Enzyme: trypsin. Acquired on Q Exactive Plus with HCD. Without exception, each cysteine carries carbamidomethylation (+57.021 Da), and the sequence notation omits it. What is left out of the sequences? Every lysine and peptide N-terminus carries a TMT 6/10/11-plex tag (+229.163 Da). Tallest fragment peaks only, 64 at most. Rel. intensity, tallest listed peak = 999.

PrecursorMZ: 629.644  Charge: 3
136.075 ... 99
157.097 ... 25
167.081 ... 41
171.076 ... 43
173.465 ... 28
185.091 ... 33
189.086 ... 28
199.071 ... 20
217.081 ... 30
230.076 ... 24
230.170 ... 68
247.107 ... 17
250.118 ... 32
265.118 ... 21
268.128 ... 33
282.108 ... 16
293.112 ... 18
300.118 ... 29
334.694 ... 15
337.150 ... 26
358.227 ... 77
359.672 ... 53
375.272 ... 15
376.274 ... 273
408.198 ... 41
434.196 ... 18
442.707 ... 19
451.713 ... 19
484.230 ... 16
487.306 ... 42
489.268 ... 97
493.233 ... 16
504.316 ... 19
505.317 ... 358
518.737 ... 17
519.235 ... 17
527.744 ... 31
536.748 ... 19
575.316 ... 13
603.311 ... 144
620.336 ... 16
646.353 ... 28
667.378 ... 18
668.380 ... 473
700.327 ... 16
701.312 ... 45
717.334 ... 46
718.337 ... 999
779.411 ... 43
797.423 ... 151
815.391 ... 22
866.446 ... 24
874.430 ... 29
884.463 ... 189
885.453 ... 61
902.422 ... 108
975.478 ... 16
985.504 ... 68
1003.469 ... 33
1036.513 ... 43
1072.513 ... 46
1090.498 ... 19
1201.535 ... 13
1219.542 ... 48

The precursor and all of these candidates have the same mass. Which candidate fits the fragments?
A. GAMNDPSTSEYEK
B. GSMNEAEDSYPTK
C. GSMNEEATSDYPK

Answer A: GAMNDPSTSEYEK. Ion matches (b and y): 15 for A, 1 for B and 1 for C.

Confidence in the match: firm, 99%
Marked peaks: 718.34 b5, 668.38 y3, 505.32 y2, 376.27 y1, 797.42 y4, 603.31 b4, 902.42 b7, 136.08 immonium Y, 489.27 b3, 358.23 b2, 230.17 whole tag, 985.50 y6, 1219.54 b10, 701.31 b5-NH3, 779.41 y4-H2O, 171.08 internal ST-H2O, 487.31 y2-H2O, 167.08 internal PS-H2O, 185.09 internal PS, 1003.47 b8, 217.08 internal SE, 874.43 a7, 300.12 internal DPS, 189.09 internal ST, 157.10 internal PS-CO, 866.45 y5-H2O, 230.08 internal ND, 815.39 b6, 265.12 internal EY-CO, 199.07 internal SE-H2O, 1090.50 b9, 293.11 internal EY, 700.33 b5-H2O, 282.11 internal DPS-H2O, 975.48 a8, 334.69 y3^2+, 575.32 a4, 1201.54 b10-H2O